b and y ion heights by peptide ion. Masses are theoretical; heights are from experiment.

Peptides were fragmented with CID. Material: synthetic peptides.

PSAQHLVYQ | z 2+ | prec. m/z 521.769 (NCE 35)
147.076 2 y1
185.092 2 b2
256.129 1 b3
261.127 1 b5^2
310.140 89 y2
317.669 2 b6^2
330.179 1 y5^2
367.203 7 b7^2
384.188 6 b4
409.208 10 y3
429.727 1 y7^2
448.735 18 b8^2
473.243 1 y8^2
522.292 1 y4
634.331 25 b6
659.351 8 y5
733.399 100 b7
787.410 1 y6
858.447 4 y7
896.462 45 b8
945.479 2 y8

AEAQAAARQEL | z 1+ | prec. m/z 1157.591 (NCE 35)
389.203 1 y3
471.220 1 b5
542.257 5 b6
545.304 1 y4
613.294 4 b7
616.341 3 y5
687.378 2 y6
758.416 5 y7
769.395 19 b8
886.474 2 y8
897.454 5 b9
957.511 100 y9
1026.496 33 b10
1086.554 1 y10

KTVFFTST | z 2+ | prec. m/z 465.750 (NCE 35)
207.098 21 y2
230.150 3 b2
308.145 41 y3
312.181 1 b5^2
329.218 28 b3
362.705 1 b6^2
406.221 9 b7^2
455.214 42 y4
476.287 41 b4
602.282 33 y5
623.355 100 b5
701.350 7 y6
724.403 60 b6
802.398 1 y7
811.435 63 b7